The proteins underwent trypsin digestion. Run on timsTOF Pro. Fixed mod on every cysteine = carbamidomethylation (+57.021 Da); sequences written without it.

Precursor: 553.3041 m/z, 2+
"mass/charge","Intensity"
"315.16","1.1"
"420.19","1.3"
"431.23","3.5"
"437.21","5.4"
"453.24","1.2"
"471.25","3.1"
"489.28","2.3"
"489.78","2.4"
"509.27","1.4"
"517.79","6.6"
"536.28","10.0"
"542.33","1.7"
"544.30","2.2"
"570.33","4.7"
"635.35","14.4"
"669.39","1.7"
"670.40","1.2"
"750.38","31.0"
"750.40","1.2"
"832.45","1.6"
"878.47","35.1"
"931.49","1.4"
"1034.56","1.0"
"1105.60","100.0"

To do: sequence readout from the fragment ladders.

The precursor sits at m/z 553.3041 with charge 2+, so the neutral mass is 1104.594 Da.

The y series is read from the C-terminus and starts from water plus a proton (19.018):
y ion 437.21: +418.19 = an unassigned stretch
y ion 536.28: +99.07 = V
y ion 635.35: +99.07 = V
y ion 750.38: +115.03 = D
y ion 878.47: +128.09 = K
y ion 1034.56: +156.09 = a gap (could be R, or G + V, in either order)
From: last y ion; to: whole peptide (MH+); difference: 71.04 = A

b series from the N-terminal end, starting value H+ (1.007):
b ion 471.25: +470.24 = an unassigned stretch
b ion 570.33: +99.08 = V
b ion 669.39: +99.06 = V
b ion 931.49: +262.10 = a gap (could be D + F, or M + M, in either order)
MH+ minus water minus the last b ion: 156.10 = R

Partial sequence: A[156.09 Da]KDVV[262.10 Da]R.

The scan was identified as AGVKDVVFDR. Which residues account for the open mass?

GV weighs 156.090, for the gap of 156.09.
FD weighs 262.095, for the gap of 262.10.
Calculated mass 1104.593 Da; observed 1104.594 Da.

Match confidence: confident
Annotated peaks: 420.19: y3-17, 431.23: y7-17(2+), 437.21: y3, 453.24: b5-18, 471.25: b5, 489.28: y8(2+), 509.27: y9-17(2+), 517.79: y9(2+), 536.28: y4, 542.33: a6, 544.30: parent-18(2+), 570.33: b6, 635.35: y5, 669.39: b7, 750.38: y6, 878.47: y7, 931.49: b9, 1034.56: y9, 1105.60: parent